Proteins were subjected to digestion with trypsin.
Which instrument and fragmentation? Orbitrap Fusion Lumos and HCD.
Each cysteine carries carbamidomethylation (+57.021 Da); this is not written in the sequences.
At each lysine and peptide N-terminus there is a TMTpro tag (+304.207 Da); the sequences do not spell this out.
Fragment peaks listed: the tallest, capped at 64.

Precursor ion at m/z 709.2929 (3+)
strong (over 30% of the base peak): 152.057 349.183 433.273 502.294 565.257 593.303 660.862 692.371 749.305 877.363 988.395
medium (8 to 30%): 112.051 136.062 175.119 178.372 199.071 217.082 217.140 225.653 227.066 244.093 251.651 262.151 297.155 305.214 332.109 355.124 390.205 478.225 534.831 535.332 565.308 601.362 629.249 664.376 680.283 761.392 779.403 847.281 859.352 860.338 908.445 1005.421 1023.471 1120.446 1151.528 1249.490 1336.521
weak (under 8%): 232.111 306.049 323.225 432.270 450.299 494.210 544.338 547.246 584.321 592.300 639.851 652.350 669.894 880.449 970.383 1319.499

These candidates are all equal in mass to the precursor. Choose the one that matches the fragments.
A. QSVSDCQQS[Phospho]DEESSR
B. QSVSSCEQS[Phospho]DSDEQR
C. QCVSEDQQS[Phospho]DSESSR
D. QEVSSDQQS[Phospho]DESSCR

Choose C, QCVSEDQQS[Phospho]DSESSR. The number of matched b and y ions is 5 for A, 4 for B, 14 for C and 2 for D.

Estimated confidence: very strong, 99%
Peak labels: y1 175.119 | SE-H2O internal 199.071 | SE internal 217.082 | DQ internal 244.093 | y2 262.151 | cleaved tag 305.214 | SED internal 332.109 | y3 349.183 | b1 433.273 | y4 478.225 | y5-H2O 547.246 | y5 565.257 | a2 565.308 | b2 593.303 | a3 664.376 | y6 680.283 | b3 692.371 | y7-H3PO4 749.305 | b4-H2O 761.392 | b4 779.403 | y7 847.281 | y8-H3PO4 877.363 | a5 880.449 | b5 908.445 | y9-H3PO4 1005.421 | b6 1023.471 | y10-H3PO4 1120.446 | b7 1151.528 | y11-H3PO4 1249.490 | y12-H3PO4 1336.521